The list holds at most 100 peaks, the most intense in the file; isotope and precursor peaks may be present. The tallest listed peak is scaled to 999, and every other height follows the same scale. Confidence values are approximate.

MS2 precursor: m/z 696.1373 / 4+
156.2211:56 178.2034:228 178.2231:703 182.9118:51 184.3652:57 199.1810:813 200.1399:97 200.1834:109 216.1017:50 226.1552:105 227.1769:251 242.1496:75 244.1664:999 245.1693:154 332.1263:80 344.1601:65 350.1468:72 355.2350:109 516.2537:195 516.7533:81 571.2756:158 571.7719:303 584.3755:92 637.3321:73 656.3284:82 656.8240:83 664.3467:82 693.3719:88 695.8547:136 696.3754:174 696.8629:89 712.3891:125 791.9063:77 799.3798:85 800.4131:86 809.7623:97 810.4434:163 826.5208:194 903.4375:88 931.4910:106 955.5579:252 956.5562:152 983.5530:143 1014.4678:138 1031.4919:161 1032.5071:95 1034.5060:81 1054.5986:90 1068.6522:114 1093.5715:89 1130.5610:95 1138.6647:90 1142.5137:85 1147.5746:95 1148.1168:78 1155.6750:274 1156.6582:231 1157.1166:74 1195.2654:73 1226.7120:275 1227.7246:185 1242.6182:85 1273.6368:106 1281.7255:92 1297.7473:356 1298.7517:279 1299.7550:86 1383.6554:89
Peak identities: 244.1664 y2 | 584.3755 y5 | 826.5208 y6 | 955.5579 y7 | 1068.6522 y8 | 1155.6750 y9 | 1226.7120 y10 | 1297.7473 y11 | 809.7623 y21 3+ | 227.1769 b2 | 355.2350 b3 | 693.3719 b12 2+ | 226.1552 y2-H2O | 1138.6647 y9-NH3 | 1157.1166 y20-NH3 2+ | 199.1810 a2 | 242.1496 internal IQ | 344.1601 internal SQQ | 350.1468 internal PDH | 200.1834 a2 iso1 | 245.1693 y2 iso1 | 956.5562 y7 iso1 | 1227.7246 y10 iso1 | 1298.7517 y11 iso1 | 1299.7550 y11 iso2
Top hit: LIQPDHPQISQQVAASLEK[GG]NLIPK (confidence 90%)
Mods: a diglycine remnant of ubiquitin on K19
Molecular formula: C123H205N35O38
Monoisotopic mass: 2780.5185 Da
Precursor mass error: +0.6 ppm
Matched intensity: 50%
Backbone bonds with an ion: 11 of 23
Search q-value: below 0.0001
Organism: Homo sapiens
Neutral mass: 2780.520 Da
Order not shown by the fragments: P4-Q12, N20-I22, P23-K24

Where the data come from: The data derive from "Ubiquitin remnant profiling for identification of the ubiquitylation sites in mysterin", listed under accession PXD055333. The sample material stems from Homo sapiens. Sample details: strain: HEK293T; material: cells; genotype: mysterin RING finger mutant (H4014N) overexpression; extract: K-ε-GG ubiquitin remnant peptide enrichment. Proteins were proteolysed with trypsin. MS instrument: Orbitrap Fusion Lumos | fragmentation: HCD.